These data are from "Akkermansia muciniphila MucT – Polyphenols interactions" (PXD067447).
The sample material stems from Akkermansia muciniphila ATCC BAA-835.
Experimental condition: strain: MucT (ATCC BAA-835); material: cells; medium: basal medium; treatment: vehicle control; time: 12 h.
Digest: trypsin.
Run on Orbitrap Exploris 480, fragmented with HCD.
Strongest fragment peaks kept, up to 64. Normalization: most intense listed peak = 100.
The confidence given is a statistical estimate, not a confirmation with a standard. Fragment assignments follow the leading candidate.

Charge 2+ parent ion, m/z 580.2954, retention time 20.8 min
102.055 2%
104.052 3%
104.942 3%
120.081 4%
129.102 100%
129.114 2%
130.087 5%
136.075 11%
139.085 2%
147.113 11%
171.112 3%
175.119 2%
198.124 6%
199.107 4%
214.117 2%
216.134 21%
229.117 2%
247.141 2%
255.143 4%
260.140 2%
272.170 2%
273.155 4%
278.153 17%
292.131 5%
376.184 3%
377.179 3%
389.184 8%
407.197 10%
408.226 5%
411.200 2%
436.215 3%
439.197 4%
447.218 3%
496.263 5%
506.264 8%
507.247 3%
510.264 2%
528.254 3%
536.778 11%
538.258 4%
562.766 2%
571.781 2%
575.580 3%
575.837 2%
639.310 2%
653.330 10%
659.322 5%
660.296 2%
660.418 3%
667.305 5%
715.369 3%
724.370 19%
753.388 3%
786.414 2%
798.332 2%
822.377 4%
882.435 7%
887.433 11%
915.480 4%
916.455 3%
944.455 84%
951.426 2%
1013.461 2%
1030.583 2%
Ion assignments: {"y1": 147.113, "y2": 278.153, "y3": 407.197, "y4": 506.264, "y5": 653.330, "y6": 724.370, "y7": 887.433, "y8": 944.455, "y9++": 536.778, "b2": 216.134, "b3": 273.155, "b4": 436.215, "b7": 753.388, "b8": 882.435, "y1-H2O": 129.102, "y1-NH3": 130.087, "y2-H2O": 260.140, "y3-H2O": 389.184, "b2-H2O": 198.124, "b2-NH3": 199.107, "b3-H2O": 255.143, "a4": 408.226, "p-NH3++": 571.781, "int VE": 229.117, "int GYA": 292.131, "int FVE": 376.184, "int GYAF": 439.197, "immonium E": 102.055, "immonium M": 104.052, "immonium F": 120.081, "immonium Y": 136.075}
Top candidate: SKGYAFVEMK
ID confidence: 99%
Mods: none
Error: +1.7 ppm
Backbone bonds with an ion: 9 of 9
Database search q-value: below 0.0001
Source protein: RNP-1 like RNA-binding protein (Amuc_0967, B2UQR4)
Location: 139-148
Protein's organism: Akkermansia muciniphila
Observed mass: 1158.576 Da